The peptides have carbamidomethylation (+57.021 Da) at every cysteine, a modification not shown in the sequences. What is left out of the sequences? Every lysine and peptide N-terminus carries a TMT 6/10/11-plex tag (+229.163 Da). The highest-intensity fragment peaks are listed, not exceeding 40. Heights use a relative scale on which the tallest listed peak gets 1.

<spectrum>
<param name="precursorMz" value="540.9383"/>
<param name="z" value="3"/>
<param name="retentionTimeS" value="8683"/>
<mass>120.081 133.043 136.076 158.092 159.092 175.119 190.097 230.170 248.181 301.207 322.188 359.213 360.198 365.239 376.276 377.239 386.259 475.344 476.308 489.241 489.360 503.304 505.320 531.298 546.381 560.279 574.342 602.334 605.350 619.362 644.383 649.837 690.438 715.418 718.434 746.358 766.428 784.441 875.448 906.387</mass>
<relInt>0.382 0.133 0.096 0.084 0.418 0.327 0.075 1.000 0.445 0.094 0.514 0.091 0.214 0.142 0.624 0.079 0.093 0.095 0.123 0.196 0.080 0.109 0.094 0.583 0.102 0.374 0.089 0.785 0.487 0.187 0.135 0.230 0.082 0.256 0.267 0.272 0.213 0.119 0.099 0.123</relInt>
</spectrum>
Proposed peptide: ATEALCWAEGQR, probability 99%
PTMs: only the fixed ones
Molecular formula: C66[13C]4H110N19[15N]O22S
Calculated monoisotopic mass: 1619.7929 Da
Bond coverage: 9 of 11
Source protein: U3 small nucleolar RNA-associated protein 4 homolog (UTP4, Q969X6)
Precursor neutral mass: 1619.793 Da
Fragment ions: {"133.043": "Imm-C(cam)", "158.092": "y1-17", "159.092": "Imm-W", "175.119": "y1", "230.170": "tag ion", "301.207": "b1", "360.198": "y3", "489.241": "y4", "503.304": "a3", "531.298": "b3", "560.279": "y5", "574.342": "a4", "602.334": "b4", "715.418": "b5", "746.358": "y6", "875.448": "b6", "906.387": "y7"}

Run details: The specimen is from Homo sapiens. The sample: material: lung tissue; clinical group: never-smoker lung adenocarcinoma without EGFR or ALK alteration; extract: tryptic peptides, high-pH reversed-phase fraction, global proteome; fraction: 9. enzyme=trypsin. Fragmentation: HCD; instrument: Q Exactive.